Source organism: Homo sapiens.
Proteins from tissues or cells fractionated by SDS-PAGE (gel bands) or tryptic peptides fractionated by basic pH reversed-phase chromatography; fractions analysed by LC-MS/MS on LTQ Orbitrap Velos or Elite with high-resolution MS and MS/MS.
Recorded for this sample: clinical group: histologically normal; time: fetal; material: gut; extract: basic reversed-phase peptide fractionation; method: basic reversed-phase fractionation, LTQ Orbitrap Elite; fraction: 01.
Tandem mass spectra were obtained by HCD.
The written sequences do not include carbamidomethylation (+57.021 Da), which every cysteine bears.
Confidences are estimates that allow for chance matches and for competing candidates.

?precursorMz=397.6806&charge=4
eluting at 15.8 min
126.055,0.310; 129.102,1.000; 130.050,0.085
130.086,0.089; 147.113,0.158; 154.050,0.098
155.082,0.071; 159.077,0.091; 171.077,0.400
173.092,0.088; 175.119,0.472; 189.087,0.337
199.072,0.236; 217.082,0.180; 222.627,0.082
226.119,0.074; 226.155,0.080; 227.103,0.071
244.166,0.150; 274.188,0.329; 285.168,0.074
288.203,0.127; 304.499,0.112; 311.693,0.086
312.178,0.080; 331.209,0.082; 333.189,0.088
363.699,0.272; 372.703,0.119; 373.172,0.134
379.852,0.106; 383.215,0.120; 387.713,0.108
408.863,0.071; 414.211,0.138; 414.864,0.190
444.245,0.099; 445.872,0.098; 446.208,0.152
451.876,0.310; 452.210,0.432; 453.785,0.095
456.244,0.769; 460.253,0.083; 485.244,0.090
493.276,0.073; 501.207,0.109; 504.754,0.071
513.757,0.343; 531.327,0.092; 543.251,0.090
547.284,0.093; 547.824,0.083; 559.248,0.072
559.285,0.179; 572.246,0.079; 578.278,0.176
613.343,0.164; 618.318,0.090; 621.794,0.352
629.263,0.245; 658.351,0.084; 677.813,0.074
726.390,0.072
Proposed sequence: ESESEDHRASGEVR [99%]
Mods: none; Elemental formula: C61H98N22O28; Precursor mass error: +0.8 ppm; Matched intensity: 37%; Source protein: DNA-dependent protein kinase catalytic subunit (PRKDC, P78527); Residues whose order the peaks leave open: E1-S2, G11-E12
Annotated peaks:
175.119,y1
189.087,a2
199.072,b2-H2O
217.082,b2
274.188,y2
304.499,y8+++
373.172,internal SGEV
387.713,y7++
414.864,y11+++
456.244,y8++
460.253,y4
504.754,y9-H2O++
513.757,y9++
547.284,y5
578.278,y10++
618.318,y6
621.794,y11++